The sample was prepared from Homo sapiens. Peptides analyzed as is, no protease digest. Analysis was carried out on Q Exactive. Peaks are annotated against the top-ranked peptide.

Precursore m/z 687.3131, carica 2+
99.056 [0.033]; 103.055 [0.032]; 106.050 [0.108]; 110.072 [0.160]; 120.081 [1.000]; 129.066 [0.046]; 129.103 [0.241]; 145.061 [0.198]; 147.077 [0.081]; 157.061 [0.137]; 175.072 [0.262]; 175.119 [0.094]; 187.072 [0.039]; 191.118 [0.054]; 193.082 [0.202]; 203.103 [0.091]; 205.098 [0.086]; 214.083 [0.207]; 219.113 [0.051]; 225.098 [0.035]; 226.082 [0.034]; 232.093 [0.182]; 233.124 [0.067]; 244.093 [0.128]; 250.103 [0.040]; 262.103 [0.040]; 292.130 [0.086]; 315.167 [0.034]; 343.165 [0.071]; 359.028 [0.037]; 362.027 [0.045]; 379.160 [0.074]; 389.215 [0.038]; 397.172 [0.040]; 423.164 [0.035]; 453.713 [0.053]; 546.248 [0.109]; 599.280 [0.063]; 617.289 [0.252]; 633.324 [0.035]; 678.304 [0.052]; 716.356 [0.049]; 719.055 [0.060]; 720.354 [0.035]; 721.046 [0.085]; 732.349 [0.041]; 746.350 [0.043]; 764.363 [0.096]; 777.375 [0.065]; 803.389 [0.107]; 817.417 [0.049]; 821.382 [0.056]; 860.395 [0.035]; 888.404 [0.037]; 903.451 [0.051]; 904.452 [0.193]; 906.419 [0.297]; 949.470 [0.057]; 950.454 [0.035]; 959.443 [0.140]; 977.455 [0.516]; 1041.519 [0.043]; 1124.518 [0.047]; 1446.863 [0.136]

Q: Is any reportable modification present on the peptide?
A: No, nothing to report.

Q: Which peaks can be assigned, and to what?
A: 106.050 y1, 120.081 immonium F, 145.061 GS internal, 147.077 a2, 157.061 b2-H2O, 175.072 b2, 187.072 GE internal, 191.118 AF-CO internal, 193.082 y2, 205.098 FG internal, 219.113 AF internal, 232.093 y3-H2O, 244.093 b3-H2O, 250.103 y3, 262.103 b3, 292.130 FGS internal, 343.165 b4-H2O, 379.160 y4-H2O, 397.172 y4, 453.713 b10 2+, 633.324 b7, 678.304 precursor-H2O 2+, 720.354 b8, 777.375 b9, 888.404 b10-H2O, 906.419 b10, 959.443 b11-H2O, 977.455 b11, 1124.518 b12

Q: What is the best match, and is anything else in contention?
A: SSSVKGSSGEAFGSS 99%

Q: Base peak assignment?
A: The peak at m/z 120.081 belongs to immonium F, i.e. the immonium ion of phenylalanine.

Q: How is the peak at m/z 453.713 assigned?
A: The peak at m/z 453.713 comes from b10 2+, that is, the first 10 residues (SSSVKGSSGE), charge 2+.